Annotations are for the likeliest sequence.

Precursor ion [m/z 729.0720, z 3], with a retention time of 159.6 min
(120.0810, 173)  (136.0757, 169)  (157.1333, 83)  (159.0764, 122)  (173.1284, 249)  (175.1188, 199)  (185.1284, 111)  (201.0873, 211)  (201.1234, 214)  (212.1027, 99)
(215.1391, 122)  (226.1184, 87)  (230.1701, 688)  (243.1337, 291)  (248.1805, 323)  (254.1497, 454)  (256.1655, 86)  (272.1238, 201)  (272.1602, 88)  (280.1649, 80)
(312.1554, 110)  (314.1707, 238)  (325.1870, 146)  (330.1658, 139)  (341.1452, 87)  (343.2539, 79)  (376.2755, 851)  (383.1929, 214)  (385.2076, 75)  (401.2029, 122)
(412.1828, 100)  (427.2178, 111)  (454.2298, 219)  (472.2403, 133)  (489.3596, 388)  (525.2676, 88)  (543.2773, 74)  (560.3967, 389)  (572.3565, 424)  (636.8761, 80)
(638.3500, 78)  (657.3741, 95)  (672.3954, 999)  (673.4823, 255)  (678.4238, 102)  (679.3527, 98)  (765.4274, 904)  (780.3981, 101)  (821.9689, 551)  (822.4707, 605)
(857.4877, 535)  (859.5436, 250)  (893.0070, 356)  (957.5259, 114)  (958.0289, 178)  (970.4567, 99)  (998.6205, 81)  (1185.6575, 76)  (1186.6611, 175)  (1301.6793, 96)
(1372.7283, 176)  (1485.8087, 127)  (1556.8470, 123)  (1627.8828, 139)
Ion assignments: y10++ (672.3954), y12++ (765.4274), y1 (376.2755), tag ion (230.1701), y13++ isotope (822.4707), y13++ (821.9689), y14++ (857.4877), b3-H2O (254.1497), y8++ (572.3565), y3 (560.3967), y2 (489.3596), y15++ (893.0070), internal-LE (243.1337), y4 (673.4823), y6 (859.5436), internal-SL-CO (173.1284), internal-LEA (314.1707), b5-H2O (454.2298), b4-H2O (383.1929), internal-SL (201.1234), internal-EA (201.0873), internal-EAA (272.1238), y16++ isotope (958.0289), internal-SLE (330.1658), b5 (472.2403), b4 (401.2029), b2 (159.0764), internal-LE-CO (215.1391), y16++ (957.5259), internal-AI (185.1284), internal-SLE-H2O (312.1554), b3 (272.1602), b6-H2O (525.2676), internal-AAI (256.1655), internal-AI-CO (157.1333), y7-NH3 (998.6205), y9++ (636.8761), b7-H2O (638.3500), internal-LEAA (385.2076), b6 (543.2773)
Assignment: ASLEAAIADAEQRGELAIK(tmt) (prob. 99%)
PTMs: a TMT 6/10/11-plex tag on K19
Molecular formula: C91[13C]4H162N25[15N]O32
Calculated mass: 2184.1953 Da
Source protein: Keratin, type II cytoskeletal 8 (KRT8, P05787)
Protein's organism: Homo sapiens
Measured neutral mass: 2184.194 Da

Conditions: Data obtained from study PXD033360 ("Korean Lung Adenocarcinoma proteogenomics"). In terms of species, the sample is from Homo sapiens. Experimental condition: material: lung tissue; clinical group: never-smoker lung adenocarcinoma without EGFR or ALK alteration; extract: tryptic peptides, high-pH reversed-phase fraction, global proteome; fraction: 20. Digestion enzyme: trypsin. The instrument was Q Exactive, and the fragmentation method was HCD.